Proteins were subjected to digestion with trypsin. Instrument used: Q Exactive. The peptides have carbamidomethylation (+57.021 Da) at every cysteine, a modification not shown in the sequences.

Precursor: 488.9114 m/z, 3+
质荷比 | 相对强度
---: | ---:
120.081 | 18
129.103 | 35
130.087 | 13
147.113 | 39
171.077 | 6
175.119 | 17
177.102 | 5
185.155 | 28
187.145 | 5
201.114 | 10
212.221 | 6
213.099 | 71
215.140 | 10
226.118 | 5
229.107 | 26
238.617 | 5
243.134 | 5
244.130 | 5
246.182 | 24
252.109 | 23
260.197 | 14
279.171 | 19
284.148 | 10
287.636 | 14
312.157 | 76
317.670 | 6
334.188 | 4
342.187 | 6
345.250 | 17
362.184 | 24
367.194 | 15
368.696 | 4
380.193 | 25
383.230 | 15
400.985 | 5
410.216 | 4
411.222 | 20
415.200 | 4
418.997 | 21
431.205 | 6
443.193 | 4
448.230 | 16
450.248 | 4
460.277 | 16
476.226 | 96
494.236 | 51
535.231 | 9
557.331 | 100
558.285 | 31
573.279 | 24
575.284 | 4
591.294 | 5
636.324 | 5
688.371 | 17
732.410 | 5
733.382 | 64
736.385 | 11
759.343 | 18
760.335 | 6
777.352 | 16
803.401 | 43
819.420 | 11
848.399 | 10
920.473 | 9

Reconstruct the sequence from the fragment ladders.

Precursor: m/z 488.9114; charge: 3+; neutral mass: 1463.712 Da.

The y series is read from the C-terminus and starts from water plus a proton (19.018):
y1 147.113: +128.095 = K
y2 246.182: +99.069 = V
y3 345.250: +99.068 = V
y4 460.277: +115.027 = D
y5 557.331: +97.054 = P
y6 688.371: +131.040 = M
y7 803.401: +115.030 = D
Gap between the last y ion and the whole peptide (MH+): 661.32 = residues left unassigned

From the N-terminus, the b series, with one proton (1.007) as its origin:
b2 243.134: +242.127 = a mass that would fit E + L/I, or K + N
b3 380.193: +137.059 = H
b4 494.236: +114.043 = N
b5 591.294: +97.058 = P
b7 777.352: +186.058 = a mass that would fit A + D, or E + G

Between the cleavages of b 591.294 and y 803.401, by the precursor mass: 71.03 = A

Together the steps give [242.127]HNPADMPDVVK, with each open stretch written as its mass.

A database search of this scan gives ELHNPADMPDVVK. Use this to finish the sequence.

- EL: calculated 242.127, observed 242.127
Its calculated mass is 1463.708 Da, and the precursor gives 1463.712.

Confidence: 99%
Annotation:
129.103 y1-18
130.087 y1-17
147.113 y1
215.140 a2
238.617 b4-18^2+
243.134 b2
246.182 y2
252.109 HN internal
279.171 y5^2+
287.636 b5-17^2+
312.157 PDV internal
345.250 y3
362.184 b3-18
380.193 b3
411.222 PDVV internal
443.193 MPDV internal
460.277 y4
476.226 b4-18
494.236 b4
557.331 y5
573.279 b5-18
591.294 b5
688.371 y6
759.343 b7-18
777.352 b7
803.401 y7